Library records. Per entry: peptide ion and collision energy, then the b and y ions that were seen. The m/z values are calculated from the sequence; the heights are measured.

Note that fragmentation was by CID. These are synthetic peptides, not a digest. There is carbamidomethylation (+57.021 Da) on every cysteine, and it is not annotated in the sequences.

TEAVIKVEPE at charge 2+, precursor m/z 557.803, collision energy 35
231.098 26 b2
245.113 49 y2
302.135 24 b3
357.705 2 y6++
371.229 5 b7++
374.156 5 y3
401.203 31 b4
435.750 1 b8++
442.758 17 y8++
473.224 14 y4
484.277 48 b9++
507.279 3 y9++
514.287 17 b5
601.319 28 y5
642.382 5 b6
714.403 78 y6
741.451 10 b7
813.472 24 y7
870.493 100 b8
884.509 81 y8
967.546 12 b9

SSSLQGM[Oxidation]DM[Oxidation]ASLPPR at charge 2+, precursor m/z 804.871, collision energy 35
272.172 2 y2
369.224 100 y3
375.187 2 b4
482.309 10 y4
503.246 4 b5
553.752 1 y10++
560.267 1 b6
569.341 7 y5
617.781 5 y11++
640.378 10 y6
674.323 6 y12++
707.303 2 b7
761.355 7 y14++
787.413 39 y7
902.440 5 y8
969.365 2 b9
1040.402 5 b10
1049.475 3 y9
1106.497 22 y10
1127.434 7 b11
1234.555 4 y11
1240.518 81 b12
1347.640 1 y12

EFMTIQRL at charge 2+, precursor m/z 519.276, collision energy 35
277.118 12 b2
288.203 34 y2
315.700 2 y5++
381.221 13 y6++
408.159 6 b3
416.262 100 y3
453.729 34 b7++
454.755 13 y7++
509.206 5 b4
529.346 53 y4
622.291 7 b5
630.393 44 y5
750.349 2 b6
761.434 21 y6
906.450 3 b7

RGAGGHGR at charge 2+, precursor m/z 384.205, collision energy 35
171.598 1 b4++
175.119 8 y1
232.140 1 y2
268.638 5 b6++
277.643 2 y6++
285.167 2 b3
297.149 6 b7++
306.154 100 y7++
342.188 2 b4
369.199 7 y3
399.210 3 b5
426.221 2 y4
483.242 2 y5
536.269 12 b6
554.279 4 y6
593.290 10 b7
611.301 16 y7

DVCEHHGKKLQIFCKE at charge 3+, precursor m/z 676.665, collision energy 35
215.103 4 b2
276.155 12 y2
375.133 7 b3
389.650 2 b6++
418.161 2 b7++
436.186 17 y3
482.209 8 b8++
504.176 6 b4
533.292 10 y8++
546.256 34 b9++
583.254 24 y4
597.339 7 y9++
602.798 69 b10++
625.850 26 y10++
641.235 30 b5
666.828 45 b11++
694.379 26 y11++
696.339 15 y5
723.370 35 b12++
762.909 35 y12++
778.294 16 b6
796.904 48 b13++
824.397 19 y6
827.430 21 y13++
835.315 10 b7
876.919 100 b14++
907.445 78 y14++
937.481 21 y7
940.967 56 b15++
963.410 10 b8
1065.576 6 y8
1091.505 3 b9
1204.589 4 b10
1250.693 4 y10

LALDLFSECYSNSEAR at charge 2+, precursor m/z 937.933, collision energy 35
298.213 2 b3
375.199 4 y3
413.239 11 b4
462.231 9 y4
526.324 7 b5
558.225 5 y9++
576.274 19 y5
601.741 3 y10++
663.306 42 y6
673.392 18 b6
675.275 33 y11++
731.817 7 y12++
760.424 8 b7
789.330 5 y13++
826.369 28 y7
845.872 13 y14++
881.391 7 y15++
889.467 17 b8
986.400 47 y8
1049.497 11 b9
1115.442 32 y9
1202.474 100 y10
1212.561 18 b10
1299.593 8 b11
1349.543 55 y11
1413.635 8 b12
1462.627 12 y12
1500.667 7 b13
1577.654 6 y13
1629.710 4 b14
1700.747 7 b15

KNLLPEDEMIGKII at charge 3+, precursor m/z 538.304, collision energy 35
245.186 5 y2
272.197 1 y5++
337.717 4 y6++
373.281 1 y3
430.302 26 y4
459.752 1 y8++
469.313 16 b4
470.243 10 b8++
524.273 1 y9++
543.386 10 y5
572.800 8 y10++
592.305 29 b10++
620.816 1 b11++
629.342 1 y11++
674.427 7 y6
684.863 47 b12++
685.884 37 y12++
741.405 100 b13++
939.478 3 b8
1070.519 3 b9

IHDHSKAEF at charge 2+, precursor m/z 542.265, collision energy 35
166.086 4 y1
251.150 53 b2
252.122 3 b4++
295.129 8 y2
359.680 8 y6++
366.177 44 b3
395.204 7 b7++
417.193 1 y7++
459.725 100 b8++
485.723 44 y8++
494.261 7 y4
503.236 14 b4
581.293 5 y5
590.268 3 b5
718.363 38 b6
789.400 6 b7
833.379 62 y7
918.443 3 b8
970.438 3 y8

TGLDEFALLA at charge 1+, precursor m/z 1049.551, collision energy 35
516.230 1 b5
663.298 2 b6
734.336 7 b7
847.420 46 b8
960.504 100 b9

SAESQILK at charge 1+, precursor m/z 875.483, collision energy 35
260.197 3 y2
288.119 12 b3
373.281 26 y3
375.151 9 b4
501.340 10 y4
503.210 36 b5
588.372 100 y5
616.294 83 b6
717.414 21 y6
729.378 37 b7
788.451 2 y7

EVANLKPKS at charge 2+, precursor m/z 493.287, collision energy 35
229.118 27 b2
331.198 82 y3
343.713 9 y6++
379.232 64 y7++
428.766 27 y8++
440.766 36 b8++
459.293 73 y4
527.282 27 b5
572.377 27 y5
655.377 9 b6
686.420 36 y6
757.457 100 y7

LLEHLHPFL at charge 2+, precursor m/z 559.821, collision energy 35
227.175 9 b2
279.170 9 y2
356.218 3 b3
372.214 3 b6++
376.223 71 y3
382.216 4 y6++
420.740 6 b7++
446.737 15 y7++
493.277 25 b4
494.274 91 b8++
503.279 28 y8++
513.282 9 y4
606.361 13 b5
626.366 9 y5
743.420 100 b6
763.425 16 y6
840.473 3 b7
892.468 23 y7
987.541 3 b8
1005.552 1 y8